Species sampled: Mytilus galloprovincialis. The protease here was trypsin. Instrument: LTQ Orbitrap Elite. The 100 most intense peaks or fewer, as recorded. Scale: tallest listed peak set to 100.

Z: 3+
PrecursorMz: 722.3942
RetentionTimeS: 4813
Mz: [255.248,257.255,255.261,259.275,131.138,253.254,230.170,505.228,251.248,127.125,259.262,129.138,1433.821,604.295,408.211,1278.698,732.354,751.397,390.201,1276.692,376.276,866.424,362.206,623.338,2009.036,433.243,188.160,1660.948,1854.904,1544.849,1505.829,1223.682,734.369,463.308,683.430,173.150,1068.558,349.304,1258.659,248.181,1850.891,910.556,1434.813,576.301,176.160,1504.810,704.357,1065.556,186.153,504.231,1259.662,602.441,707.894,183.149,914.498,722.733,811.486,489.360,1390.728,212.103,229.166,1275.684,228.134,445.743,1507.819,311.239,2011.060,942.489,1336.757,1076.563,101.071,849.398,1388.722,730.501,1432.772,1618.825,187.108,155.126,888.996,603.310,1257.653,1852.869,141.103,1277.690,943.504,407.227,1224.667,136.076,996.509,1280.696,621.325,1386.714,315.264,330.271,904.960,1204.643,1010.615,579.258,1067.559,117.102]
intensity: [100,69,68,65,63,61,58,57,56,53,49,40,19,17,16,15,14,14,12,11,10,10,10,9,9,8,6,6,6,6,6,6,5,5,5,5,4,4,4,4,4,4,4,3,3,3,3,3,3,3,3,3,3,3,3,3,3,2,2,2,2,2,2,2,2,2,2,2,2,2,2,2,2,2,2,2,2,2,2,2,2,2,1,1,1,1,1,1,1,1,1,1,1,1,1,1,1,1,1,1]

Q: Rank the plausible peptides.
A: (+229.16)-C(+57.02)N(+0.98)VQPIK(+229.16)DQC(+57.02)SK(+229.16) - almost certain, 99%

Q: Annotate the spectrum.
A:
y(1): 376.28
y(2): 463.31
y(3): 623.34
y(4): 751.40
y(5): 866.42
y(6): 1223.68
y(7): 1336.76
y(8): 1433.82
y(10): 1660.95
b(1): 390.20
b(2): 505.23
b(3): 604.30
b(4): 732.35
b(6): 942.49
b(8)++: 707.89
y(4)-NH3: 734.37
y(5)-NH3: 849.40
y(9)-NH3: 1544.85
a(1): 362.21
a(3): 576.30
a(4): 704.36
a(6): 914.50
int(PIK(+229.16)D): 683.43
int(PIK(+229.16)DQ): 811.49
Q immonium: 101.07
intact tag: 230.17
tag reporter: 127.13
tag reporter: 129.14
tag reporter: 131.14
y(8) iso1: 1434.81

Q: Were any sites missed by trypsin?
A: No cut occurred after K7, so the count is 1.